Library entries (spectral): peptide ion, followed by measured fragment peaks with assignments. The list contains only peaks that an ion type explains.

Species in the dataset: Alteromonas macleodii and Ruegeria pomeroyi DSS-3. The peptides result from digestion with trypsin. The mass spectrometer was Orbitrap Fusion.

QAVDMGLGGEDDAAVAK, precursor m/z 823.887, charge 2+
172.107 = 362 [a2]
182.092 = 269 [b2-H2O]
200.102 = 664 [b2]
218.150 = 504 [y2]
282.144 = 391 [b3-NH3]
286.139 = 240 [internal AVD]
299.170 = 565 [b3]
317.219 = 319 [y3]
388.255 = 251 [y4]
396.187 = 541 [b4-H2O]
397.171 = 735 [b4-NH3]
414.196 = 256 [b4]
459.293 = 369 [y5]
585.235 = 267 [b6-NH3]
875.401 = 229 [y9]
932.429 = 1000 [y10]
1045.518 = 219 [y11]
1102.531 = 933 [y12]
1233.577 = 564 [y13]
1348.605 = 268 [y14]
Confidence in the match: 99%

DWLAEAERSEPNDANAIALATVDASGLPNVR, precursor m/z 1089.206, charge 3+
175.119 = 178 [y1]
185.129 = 93 [internal LA]
212.103 = 76 [internal PN]
274.120 = 92 [a2]
302.113 = 276 [b2]
327.130 = 69 [internal PND]
415.198 = 160 [b3]
468.257 = 150 [y4-NH3]
485.283 = 1000 [y4]
512.207 = 96 [internal PNDAN]
583.245 = 152 [internal PNDANA]
598.367 = 100 [y5]
655.388 = 376 [y6]
742.420 = 266 [y7]
813.460 = 355 [y8]
849.869 = 70 [b15 2+]
876.881 = 97 [b16-NH3 2+]
885.389 = 534 [b16 2+]
928.484 = 592 [y9]
941.927 = 78 [b17 2+]
971.462 = 72 [b8]
977.446 = 90 [b18 2+]
1027.551 = 261 [y10]
1128.600 = 469 [y11]
1187.532 = 527 [b10]
1199.637 = 377 [y12]
1312.721 = 172 [y13]
1365.750 = 66 [y14-H2O]
1383.763 = 278 [y14]
1584.700 = 75 [b14]
1769.785 = 68 [b16]
1882.865 = 103 [b17]
Confidence in the match: 99%

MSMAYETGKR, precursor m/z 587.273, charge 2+
175.090 = 98 [internal MA-CO]
175.119 = 453 [y1]
191.085 = 483 [a2]
201.069 = 194 [b2-H2O]
203.084 = 71 [internal MA]
219.080 = 586 [b2]
290.116 = 159 [internal SMA]
332.109 = 372 [b3-H2O]
350.119 = 185 [b3]
360.235 = 126 [y3]
377.196 = 103 [y6 2+]
412.716 = 132 [y7 2+]
421.156 = 86 [b4]
444.257 = 71 [y4-NH3]
461.283 = 431 [y4]
478.237 = 125 [y8 2+]
521.753 = 111 [y9 2+]
590.326 = 480 [y5]
736.367 = 78 [y6-NH3]
753.387 = 1000 [y6]
824.425 = 928 [y7]
955.467 = 440 [y8]
1042.497 = 510 [y9]
Confidence in the match: 99%